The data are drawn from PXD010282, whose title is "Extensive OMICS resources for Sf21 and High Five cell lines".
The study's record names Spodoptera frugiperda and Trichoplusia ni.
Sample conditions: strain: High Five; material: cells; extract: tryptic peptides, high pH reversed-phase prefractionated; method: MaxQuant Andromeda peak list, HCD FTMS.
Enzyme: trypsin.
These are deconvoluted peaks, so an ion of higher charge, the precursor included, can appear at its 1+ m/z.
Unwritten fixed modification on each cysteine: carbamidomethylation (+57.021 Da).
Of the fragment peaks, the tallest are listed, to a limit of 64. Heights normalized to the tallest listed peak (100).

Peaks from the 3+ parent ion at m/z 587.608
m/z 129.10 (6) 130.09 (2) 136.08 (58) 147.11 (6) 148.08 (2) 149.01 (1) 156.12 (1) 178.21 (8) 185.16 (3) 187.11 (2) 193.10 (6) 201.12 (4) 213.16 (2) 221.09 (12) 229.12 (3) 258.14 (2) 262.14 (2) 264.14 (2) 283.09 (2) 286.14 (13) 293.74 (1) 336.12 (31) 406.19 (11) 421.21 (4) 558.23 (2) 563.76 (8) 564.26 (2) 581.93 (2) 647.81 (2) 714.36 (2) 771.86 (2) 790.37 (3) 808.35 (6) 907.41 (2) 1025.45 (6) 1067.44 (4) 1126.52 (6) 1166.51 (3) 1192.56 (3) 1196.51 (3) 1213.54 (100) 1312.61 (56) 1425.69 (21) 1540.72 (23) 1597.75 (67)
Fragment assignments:
147.11  y1 +K
262.14  y2 +D
406.19  y4 +GS
1025.45  y9
1126.52  y10 +T
563.76  y10^2+
1213.54  y11 +S
1312.61  y12 +V
1425.69  y13 +L
1540.72  y14 +D
1597.75  y15 +G
221.09  b2 +YG
336.12  b3 +D
129.10  y1-H2O
130.09  y1-NH3
1196.51  y11-NH3
647.81  y12-H2O^2+
790.37  y15-H2O^2+
193.10  a2
581.93  precursor-NH3^3+
185.16  internal-LV-CO
187.11  internal-VS
201.12  internal-DL-CO
213.16  internal-LV
229.12  internal-DL
286.14  internal-GDL
136.08  immonium Y
Top hit: YGDLVSTSNRFDGSDK, probability 0.99
Modified residues: none; Explained intensity: 91%; Bonds covered: 10 of 15; From protein: Thiamin pyrophosphokinase 1 isoform X1 (LOC113500607, A0A7E5WAN9); Order not shown by the fragments: S8-D12, G13-S14